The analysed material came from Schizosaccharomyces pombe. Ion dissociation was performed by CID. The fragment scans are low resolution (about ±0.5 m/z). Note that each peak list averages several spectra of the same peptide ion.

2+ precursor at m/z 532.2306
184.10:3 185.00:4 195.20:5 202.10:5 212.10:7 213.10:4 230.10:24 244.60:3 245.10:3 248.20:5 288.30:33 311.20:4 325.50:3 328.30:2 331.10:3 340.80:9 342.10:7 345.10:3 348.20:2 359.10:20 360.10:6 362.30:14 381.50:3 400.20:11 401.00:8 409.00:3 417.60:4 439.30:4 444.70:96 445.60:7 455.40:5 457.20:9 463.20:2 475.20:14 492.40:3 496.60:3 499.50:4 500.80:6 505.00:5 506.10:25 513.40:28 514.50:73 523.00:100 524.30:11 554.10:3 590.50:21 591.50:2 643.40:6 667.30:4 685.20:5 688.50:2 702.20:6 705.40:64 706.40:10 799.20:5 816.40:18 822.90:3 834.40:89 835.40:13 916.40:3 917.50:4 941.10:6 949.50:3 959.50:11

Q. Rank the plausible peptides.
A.
1. NDEDDLNTK | 99%

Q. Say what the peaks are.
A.
mz,ion
202.10,a2+
212.10,b2-H2O+
230.10,b2+
248.20,y2+
331.10,a3+
342.10,b3-NH3+
359.10,b3+
360.10,b3+ M+1
362.30,y3+
457.20,b4-NH3+
475.20,y4+ or y8++
523.00,precursor-H2O++
590.50,y5+
591.50,y5+ M+1
685.20,b6-NH3+
702.20,b6+
705.40,y6+
706.40,y6+ M+1
816.40,b7+
834.40,y7+
835.40,y7+ M+1
917.50,b8+
949.50,y8+

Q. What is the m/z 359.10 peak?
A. The peak at m/z 359.10 belongs to b3+, i.e. the first 3 residues (NDE), charge 1+.

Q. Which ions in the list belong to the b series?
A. b2, b3, b6, b7 and b8.

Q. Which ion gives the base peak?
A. m/z 523.00 = precursor-H2O++; the whole peptide after loss of water.